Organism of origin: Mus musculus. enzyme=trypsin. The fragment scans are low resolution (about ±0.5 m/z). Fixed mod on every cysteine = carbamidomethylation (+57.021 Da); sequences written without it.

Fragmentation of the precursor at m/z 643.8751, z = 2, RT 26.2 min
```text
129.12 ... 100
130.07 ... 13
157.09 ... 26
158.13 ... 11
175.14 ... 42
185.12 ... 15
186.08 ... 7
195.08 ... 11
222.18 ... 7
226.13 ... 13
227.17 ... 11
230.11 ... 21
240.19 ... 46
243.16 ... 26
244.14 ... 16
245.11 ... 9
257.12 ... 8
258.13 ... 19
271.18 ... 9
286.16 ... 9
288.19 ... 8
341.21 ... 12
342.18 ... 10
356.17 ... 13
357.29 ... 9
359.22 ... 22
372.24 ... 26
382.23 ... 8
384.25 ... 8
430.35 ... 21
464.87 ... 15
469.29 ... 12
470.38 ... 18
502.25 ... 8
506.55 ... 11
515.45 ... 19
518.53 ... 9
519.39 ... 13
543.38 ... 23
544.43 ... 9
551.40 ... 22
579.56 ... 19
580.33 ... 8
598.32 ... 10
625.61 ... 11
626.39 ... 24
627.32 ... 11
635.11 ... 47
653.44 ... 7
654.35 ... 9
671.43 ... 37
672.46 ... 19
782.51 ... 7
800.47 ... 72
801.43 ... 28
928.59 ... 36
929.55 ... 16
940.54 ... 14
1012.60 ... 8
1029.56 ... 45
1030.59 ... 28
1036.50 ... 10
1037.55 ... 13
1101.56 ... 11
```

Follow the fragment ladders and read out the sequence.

Precursor m/z 643.8751, charge 2+, neutral mass 1285.736 Da.

The y series is read from the C-terminus and starts from water plus a proton (19.018):
y1 175.14: +156.12 = R
y2 288.19: +113.05 = L/I
y4 430.35: +142.16 = possibly A + A
y5 543.38: +113.03 = L/I
y6 671.43: +128.05 = K/Q
y7 800.47: +129.04 = E
y8 928.59: +128.12 = K/Q
y9 1029.56: +100.97 = T
MH+ - last y ion: 257.18 = tentatively A + W, or C(+57.02) + P, or E + K/Q, or R + T, order unknown

Putting the steps together: (257.18 Da)T(K/Q)E(K/Q)L(142.16 Da)LR. This is not a full sequence. L is written for L/I.

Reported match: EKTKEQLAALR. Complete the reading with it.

257.18 Da is EK, whose residues add up to 257.138.
142.16 Da is AA, whose residues add up to 142.074.
The peptide's calculated mass is 1285.735 Da.

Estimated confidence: confident, 99%
Labelled peaks: y1 at 175.14, y2 at 288.19, y4 at 430.35, y5 at 543.38, y6 at 671.43, y7 at 800.47, y8 at 928.59, y9 at 1029.56, y9++ at 515.45, y10++ at 579.56, b2 at 258.13, y1-H2O at 157.09, y2-NH3 at 271.18, y6-H2O at 653.44, y7-H2O at 782.51, y9-NH3 at 1012.60, b2-H2O at 240.19, b4-H2O at 469.29, b4-NH3 at 470.38, b5-H2O at 598.32, a2 at 230.11, b3-H2O or y3-H2O at 341.21, b3 or y3 at 359.22, y8++ or b8++ at 464.87, precursor-H2O++ at 635.11, y5 M+1 at 544.43, y6 M+1 at 672.46, y7 M+1 at 801.43, y8 M+1 at 929.55, y9 M+1 at 1030.59